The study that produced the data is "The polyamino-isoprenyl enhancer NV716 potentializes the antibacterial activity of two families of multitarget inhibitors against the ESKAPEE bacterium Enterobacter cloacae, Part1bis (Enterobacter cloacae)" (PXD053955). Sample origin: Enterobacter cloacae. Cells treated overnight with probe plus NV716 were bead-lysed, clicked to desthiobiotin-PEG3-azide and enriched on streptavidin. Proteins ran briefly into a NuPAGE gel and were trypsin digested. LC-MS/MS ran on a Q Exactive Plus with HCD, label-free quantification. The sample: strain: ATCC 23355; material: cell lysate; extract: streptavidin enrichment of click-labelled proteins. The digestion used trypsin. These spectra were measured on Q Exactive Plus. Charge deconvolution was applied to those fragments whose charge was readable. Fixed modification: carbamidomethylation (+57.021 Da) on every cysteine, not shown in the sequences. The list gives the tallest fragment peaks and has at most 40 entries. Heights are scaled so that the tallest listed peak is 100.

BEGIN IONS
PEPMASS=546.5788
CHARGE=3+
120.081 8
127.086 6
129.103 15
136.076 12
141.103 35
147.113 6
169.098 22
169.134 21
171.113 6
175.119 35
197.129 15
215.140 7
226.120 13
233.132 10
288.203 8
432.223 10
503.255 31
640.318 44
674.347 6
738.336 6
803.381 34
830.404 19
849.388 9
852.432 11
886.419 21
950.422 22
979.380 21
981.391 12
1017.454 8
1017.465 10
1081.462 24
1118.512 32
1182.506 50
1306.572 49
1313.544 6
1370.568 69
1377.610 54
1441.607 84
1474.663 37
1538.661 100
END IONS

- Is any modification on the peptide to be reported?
  Yes (oxidation on M8).

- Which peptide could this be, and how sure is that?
  VPAGMTMM[Oxidation]YHAQER 98%

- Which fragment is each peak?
  175.119 = y1, 432.223 = y3, 503.255 = y4, 640.318 = y5, 803.381 = y6, 950.422 = y7, 1081.462 = y8, 1182.506 = y9, 1313.544 = y10, 1370.568 = y11, 1441.607 = y12, 1538.661 = y13, 197.129 = b2, 886.419 = y7-CH4SO, 1017.465 = y8-CH4SO, 1118.512 = y9-CH4SO, 1306.572 = y11-CH4SO, 1377.610 = y12-CH4SO, 1474.663 = y13-CH4SO, 169.134 = a2, 141.103 = int PA-CO, 169.098 = int PA, 226.120 = int PAG, 136.076 = imm Y

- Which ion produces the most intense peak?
  The signal at m/z 1538.661 is annotated y13: the last 13 residues (PAGMTMMYHAQER), charge 1+.

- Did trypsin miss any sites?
  None present.

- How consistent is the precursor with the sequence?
  The calculated m/z comes out at 546.5793, for an error of -0.9 ppm.

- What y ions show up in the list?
  y1, y3, y4, y5, y6, y7, y8, y9, y10, y11, y12 and y13.